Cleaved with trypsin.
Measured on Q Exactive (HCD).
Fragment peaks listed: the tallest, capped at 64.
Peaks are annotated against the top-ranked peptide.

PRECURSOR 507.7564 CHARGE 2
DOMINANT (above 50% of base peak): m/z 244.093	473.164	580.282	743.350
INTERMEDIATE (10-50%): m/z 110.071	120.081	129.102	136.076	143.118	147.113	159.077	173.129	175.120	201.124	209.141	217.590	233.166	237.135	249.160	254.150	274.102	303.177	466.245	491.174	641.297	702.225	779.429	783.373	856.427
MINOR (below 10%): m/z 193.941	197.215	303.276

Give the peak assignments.
y1 175.120 | y2 303.177 | y3 466.245 | y4 580.282 | y5 743.350 | y6 856.427 | b2 159.077 | b3-H2O 254.150 | Imm-Y 136.076

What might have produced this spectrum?
ASLYNYQR
Confidence in the match: 0.99

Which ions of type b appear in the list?
b2.

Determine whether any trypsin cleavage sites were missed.
None.

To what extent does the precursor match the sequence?
Calculated m/z 507.7538 implies an error of +5.1 ppm.

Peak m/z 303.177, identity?
At m/z 303.177: y2, corresponding to the last 2 residues (QR), charge 1+.